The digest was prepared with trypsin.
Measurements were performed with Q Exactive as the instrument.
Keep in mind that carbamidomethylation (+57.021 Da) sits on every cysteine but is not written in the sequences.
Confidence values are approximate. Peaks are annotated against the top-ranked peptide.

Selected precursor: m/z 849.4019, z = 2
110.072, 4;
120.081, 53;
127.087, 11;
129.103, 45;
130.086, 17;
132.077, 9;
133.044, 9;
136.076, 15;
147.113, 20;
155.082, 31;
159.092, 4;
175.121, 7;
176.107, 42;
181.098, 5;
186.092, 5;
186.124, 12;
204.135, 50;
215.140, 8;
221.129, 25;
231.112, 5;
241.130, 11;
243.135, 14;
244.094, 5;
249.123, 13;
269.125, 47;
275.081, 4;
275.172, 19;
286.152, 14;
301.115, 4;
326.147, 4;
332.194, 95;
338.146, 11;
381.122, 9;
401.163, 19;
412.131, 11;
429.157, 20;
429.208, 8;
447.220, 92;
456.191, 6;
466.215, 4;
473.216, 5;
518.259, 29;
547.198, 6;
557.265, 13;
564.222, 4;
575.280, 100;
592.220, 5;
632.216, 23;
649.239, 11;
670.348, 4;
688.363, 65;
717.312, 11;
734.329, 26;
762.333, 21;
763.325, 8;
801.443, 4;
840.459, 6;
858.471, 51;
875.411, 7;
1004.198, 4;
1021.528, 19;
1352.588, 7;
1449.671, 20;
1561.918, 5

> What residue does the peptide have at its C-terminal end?
Lysine, symbol K.

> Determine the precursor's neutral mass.
1696.789 Da, from (m/z − 1.00728) × 2.

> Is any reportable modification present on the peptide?
Yes, the peptide has deamidation on N13.

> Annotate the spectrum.
imm F: 120.08
PG-CO internal: 127.09
y1-H2O: 129.10
y1-NH3: 130.09
imm C(cam): 133.04
imm Y: 136.08
y1: 147.11
PG internal: 155.08
y2-H2O: 186.12
y2: 204.14
a2: 221.13
b2-H2O: 231.11
GAN[+0.9840] internal: 244.09
b2: 249.12
PGN internal: 269.13
NC internal: 275.08
y3: 275.17
GAN[+0.9840]G internal: 301.12
y4: 332.19
CYG internal: 381.12
PGNC internal: 429.16
y5: 447.22
y6: 518.26
y7: 575.28
PGNCY internal: 592.22
PGNCYG internal: 649.24
y8: 688.36
y9: 801.44
y10: 858.47
y11: 1021.53
y15: 1449.67

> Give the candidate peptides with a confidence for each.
{"FTPGNCYGIIGAN[+0.9840]GAGK": "firm"}